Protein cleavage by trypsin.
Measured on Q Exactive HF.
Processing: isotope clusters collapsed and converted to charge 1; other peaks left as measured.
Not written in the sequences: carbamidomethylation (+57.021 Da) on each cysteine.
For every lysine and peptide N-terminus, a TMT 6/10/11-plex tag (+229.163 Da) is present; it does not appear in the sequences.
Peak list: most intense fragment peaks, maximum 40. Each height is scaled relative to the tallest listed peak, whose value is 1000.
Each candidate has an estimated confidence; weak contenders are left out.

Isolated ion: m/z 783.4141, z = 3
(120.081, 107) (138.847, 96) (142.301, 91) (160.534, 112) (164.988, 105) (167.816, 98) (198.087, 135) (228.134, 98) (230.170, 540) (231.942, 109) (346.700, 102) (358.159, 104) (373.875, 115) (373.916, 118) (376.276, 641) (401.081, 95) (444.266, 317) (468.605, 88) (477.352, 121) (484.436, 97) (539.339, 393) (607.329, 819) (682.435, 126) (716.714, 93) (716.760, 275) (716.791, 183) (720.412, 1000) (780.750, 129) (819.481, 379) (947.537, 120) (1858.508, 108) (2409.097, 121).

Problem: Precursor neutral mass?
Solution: Take the m/z, subtract 1.00728, multiply what remains by 3, and you get 2347.220 Da.

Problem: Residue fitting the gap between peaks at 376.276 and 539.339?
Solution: The two peaks differ by 163.063; this matches tyrosine (Y), residue mass 163.063.

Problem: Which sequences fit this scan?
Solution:
  DVYIVQCLMETDLYK, 99%

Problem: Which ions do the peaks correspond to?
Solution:
b4	720.412
b3	607.329
y1	376.276
whole tag	230.170
y2	539.339
b5	819.481
b2	444.266
b6	947.537
VQ internal	228.134

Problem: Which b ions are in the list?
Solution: b2, b3, b4, b5 and b6.

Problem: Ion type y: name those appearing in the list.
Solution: y1 and y2.

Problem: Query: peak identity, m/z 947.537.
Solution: The peak at m/z 947.537 is assigned to b6, which represents the first 6 residues (DVYIVQ), charge 1+.

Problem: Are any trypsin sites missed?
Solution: Missed sites: 0.